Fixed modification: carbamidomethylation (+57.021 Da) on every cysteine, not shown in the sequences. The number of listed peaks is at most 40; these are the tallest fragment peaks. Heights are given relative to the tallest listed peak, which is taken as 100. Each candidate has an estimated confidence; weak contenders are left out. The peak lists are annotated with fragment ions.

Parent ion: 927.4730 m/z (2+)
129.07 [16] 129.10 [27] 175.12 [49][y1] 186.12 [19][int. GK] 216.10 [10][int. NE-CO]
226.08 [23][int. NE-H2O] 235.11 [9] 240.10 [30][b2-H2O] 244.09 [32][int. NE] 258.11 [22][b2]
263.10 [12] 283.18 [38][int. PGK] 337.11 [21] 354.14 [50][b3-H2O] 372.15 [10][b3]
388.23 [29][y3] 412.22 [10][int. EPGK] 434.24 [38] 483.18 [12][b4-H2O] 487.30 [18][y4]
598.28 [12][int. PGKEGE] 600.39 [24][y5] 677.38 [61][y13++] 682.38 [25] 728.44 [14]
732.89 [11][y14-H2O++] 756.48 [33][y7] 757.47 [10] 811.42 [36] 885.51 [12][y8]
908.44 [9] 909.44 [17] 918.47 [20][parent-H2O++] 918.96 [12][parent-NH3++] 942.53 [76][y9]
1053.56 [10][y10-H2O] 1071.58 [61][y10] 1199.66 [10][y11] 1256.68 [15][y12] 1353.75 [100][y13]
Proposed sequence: EQNEPGKEGEGVLVNVR
Match confidence: 99%
Modifications: none
Matched intensity: 78%
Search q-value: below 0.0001
Taxon: Neurospora crassa
Observed mass: 1852.931 Da

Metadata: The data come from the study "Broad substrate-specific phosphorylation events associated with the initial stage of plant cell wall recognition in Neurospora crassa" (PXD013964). The material is from Neurospora crassa. Sample details: strain: FGSC 2489; genotype: wild type; medium: Vogel's salts, pre-grown on 2% sucrose; treatment: D-galacturonic acid + L-rhamnose; dose: 1 mM each; time: 2 minute. The sample was digested using trypsin. Acquisition instrument: Q Exactive.